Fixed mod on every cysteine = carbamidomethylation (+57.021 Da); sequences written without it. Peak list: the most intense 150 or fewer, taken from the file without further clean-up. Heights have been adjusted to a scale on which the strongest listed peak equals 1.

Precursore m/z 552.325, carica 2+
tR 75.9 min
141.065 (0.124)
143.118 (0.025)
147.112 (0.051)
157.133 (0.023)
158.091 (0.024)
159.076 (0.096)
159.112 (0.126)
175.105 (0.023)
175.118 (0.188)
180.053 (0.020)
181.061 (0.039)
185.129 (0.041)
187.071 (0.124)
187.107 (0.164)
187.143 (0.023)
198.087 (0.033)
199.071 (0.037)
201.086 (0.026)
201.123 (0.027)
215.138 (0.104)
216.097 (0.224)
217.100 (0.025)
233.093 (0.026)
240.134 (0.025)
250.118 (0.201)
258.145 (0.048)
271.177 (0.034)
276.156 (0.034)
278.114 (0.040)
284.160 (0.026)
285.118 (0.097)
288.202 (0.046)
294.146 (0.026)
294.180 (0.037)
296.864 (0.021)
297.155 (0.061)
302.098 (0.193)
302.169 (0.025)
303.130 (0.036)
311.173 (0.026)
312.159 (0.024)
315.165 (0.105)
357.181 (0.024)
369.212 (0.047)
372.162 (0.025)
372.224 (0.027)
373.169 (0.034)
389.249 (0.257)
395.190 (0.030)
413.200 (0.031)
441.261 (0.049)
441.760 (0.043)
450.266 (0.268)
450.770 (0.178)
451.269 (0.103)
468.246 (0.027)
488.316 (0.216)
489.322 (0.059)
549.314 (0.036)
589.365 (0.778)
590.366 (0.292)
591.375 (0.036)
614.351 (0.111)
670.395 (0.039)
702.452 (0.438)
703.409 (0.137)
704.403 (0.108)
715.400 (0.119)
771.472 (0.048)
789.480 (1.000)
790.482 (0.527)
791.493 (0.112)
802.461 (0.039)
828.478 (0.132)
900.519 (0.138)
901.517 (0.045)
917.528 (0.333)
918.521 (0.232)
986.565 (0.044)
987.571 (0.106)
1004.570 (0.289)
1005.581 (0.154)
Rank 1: VSQSLTVTLR
Match probability: 99%
Alternatives: nothing close
Elemental formula: C47H86N14O16
Theoretical neutral mass: 1102.6346 Da
Backbone bonds with an ion: 9 of 9
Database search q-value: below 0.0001
Protein's organism: Bdellovibrio bacteriovorus
Order not fixed by the main ion series: none
Explained peaks:
158.091	y1-NH3+
159.112	a2+
175.118	y1+
187.107	b2+
187.143	internal LT-CO
198.087	internal SQ-H2O
201.123	internal SL
215.138	internal LT
216.097	internal SQ
217.100	internal SQ iso1
271.177	y2-NH3+
284.160	internal SLT-H2O
285.118	internal SQS-H2O
288.202	y2+
297.155	b3-H2O+
302.169	internal SLT
303.130	internal SQS
315.165	b3+
372.224	y3-NH3+
389.249	y3+
450.266	y8-H2O++
450.770	y8-H2O++ iso1
451.269	y8-H2O++ iso2
488.316	y4+
489.322	y4+ iso1
589.365	y5+
590.366	y5+ iso1
591.375	y5+ iso2
702.452	y6+
715.400	b7+
771.472	y7-H2O+
789.480	y7+
790.482	y7+ iso1
900.519	y8-NH3+
901.517	y8-NH3+ iso1
986.565	y9-H2O+
1004.570	y9+
1005.581	y9+ iso1

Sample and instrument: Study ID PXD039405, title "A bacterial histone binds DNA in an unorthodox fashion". Whole cell extracts or sucrose-gradient fractions digested with LysC/trypsin (iST PreOmics kit); nano-LC C18 with DMSO/formic acid gradients; data-dependent positive mode on Q Exactive (HCD) or LTQ Orbitrap Velos (CID); MaxQuant label-free quantification. Sample conditions: organism: Bdellovibrio bacteriovorus; material: cells; extract: whole cell extract; method: Q Exactive, HCD, 120 min gradient. Enzyme: trypsin. The spectra were recorded with HCD fragmentation.